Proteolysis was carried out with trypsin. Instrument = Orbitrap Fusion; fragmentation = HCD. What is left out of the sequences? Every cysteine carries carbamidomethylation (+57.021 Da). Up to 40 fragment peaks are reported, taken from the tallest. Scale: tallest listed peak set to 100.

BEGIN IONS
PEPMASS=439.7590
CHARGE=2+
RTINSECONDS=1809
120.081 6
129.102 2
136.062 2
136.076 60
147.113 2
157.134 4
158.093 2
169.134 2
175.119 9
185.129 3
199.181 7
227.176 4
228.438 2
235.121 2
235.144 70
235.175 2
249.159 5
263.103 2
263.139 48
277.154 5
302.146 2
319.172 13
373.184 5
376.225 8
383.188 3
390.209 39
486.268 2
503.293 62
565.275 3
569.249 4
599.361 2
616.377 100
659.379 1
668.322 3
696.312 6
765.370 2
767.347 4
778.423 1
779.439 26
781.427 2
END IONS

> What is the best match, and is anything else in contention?
VYLLAGSR [very strong]

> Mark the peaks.
136.076 imm(Y), 157.134 int. LA-CO, 158.093 y1-NH3, 175.119 y1, 185.129 int. LA, 199.181 int. LL-CO, 227.176 int. LL, 235.144 a2, 249.159 int. YL-CO, 263.139 b2, 277.154 int. YL, 302.146 y3-NH3, 319.172 y3, 373.184 y4-NH3, 376.225 b3, 390.209 y4, 486.268 y5-NH3, 503.293 y5, 616.377 y6, 779.439 y7

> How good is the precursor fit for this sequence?
With a calculated m/z of 439.7584, the error comes to +1.5 ppm.

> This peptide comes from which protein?
Olfactomedin-like protein 1 (Olfml1, Q66H86), residues 175 to 182.

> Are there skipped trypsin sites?
Missed sites: 0.